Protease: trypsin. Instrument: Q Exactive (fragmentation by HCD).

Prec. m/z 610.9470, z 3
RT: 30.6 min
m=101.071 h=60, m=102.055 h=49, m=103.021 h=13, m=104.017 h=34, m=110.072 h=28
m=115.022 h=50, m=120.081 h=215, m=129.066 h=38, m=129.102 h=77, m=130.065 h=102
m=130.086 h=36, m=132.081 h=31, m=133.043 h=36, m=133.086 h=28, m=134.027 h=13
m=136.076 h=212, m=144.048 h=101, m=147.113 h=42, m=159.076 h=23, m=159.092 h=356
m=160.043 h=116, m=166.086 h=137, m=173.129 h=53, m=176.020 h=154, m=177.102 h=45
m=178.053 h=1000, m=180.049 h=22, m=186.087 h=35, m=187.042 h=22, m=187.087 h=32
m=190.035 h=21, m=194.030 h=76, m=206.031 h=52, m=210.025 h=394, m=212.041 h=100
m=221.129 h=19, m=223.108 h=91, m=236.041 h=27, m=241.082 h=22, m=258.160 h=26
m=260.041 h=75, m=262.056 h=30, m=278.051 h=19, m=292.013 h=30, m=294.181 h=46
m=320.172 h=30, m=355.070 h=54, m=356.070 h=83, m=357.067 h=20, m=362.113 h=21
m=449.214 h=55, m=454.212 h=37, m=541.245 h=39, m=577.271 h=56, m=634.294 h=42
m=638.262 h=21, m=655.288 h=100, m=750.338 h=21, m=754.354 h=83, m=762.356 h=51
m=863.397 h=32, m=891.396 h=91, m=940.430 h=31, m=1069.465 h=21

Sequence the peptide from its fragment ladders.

The precursor ion (m/z 610.9470, charge 3+) has a neutral mass of 1829.819 Da.

For the y series, read from the C-terminus and start from water plus a proton (19.018):
y1 147.113: +128.095 = K
y2 294.181: +147.068 = F
y3 454.212: +160.031 = C(+57.02)
y4 541.245: +87.033 = S
y5 655.288: +114.043 = N
y6 754.354: +99.066 = V
y7 940.430: +186.076 = W
End of the y ladder to MH+: 890.40 = a gap that this step does not resolve

b ladder, starting at 1.007 for a proton, read from the N-terminus:
b2 320.172: +319.165 = a gap consistent with R + Y
b3 449.214: +129.042 = E
b4 577.271: +128.057 = Q
b5 634.294: +57.023 = G
b6 762.356: +128.062 = Q
b7 891.396: +129.040 = E

These singly charged ions give only part of the sequence: <319.165>EQGQEWVNSC(+57.02)FK.

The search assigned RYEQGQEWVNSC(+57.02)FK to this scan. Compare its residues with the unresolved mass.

RY accounts for the 319.165 gap (calc. 319.164).
Peptide mass: 1829.816 Da (calculated).

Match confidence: 0.99
Assigned peaks: 147.113 -> y1, 294.181 -> y2, 454.212 -> y3, 541.245 -> y4, 655.288 -> y5, 754.354 -> y6, 940.430 -> y7, 320.172 -> b2, 449.214 -> b3, 577.271 -> b4, 634.294 -> b5, 762.356 -> b6, 891.396 -> b7, 129.102 -> y1-H2O, 130.086 -> y1-NH3, 638.262 -> y5-NH3, 863.397 -> a7, 362.113 -> int. NSC(+57.02), 101.071 -> immonium Q, 102.055 -> immonium E, 120.081 -> immonium F, 133.043 -> immonium C(cam), 136.076 -> immonium Y, 159.092 -> immonium W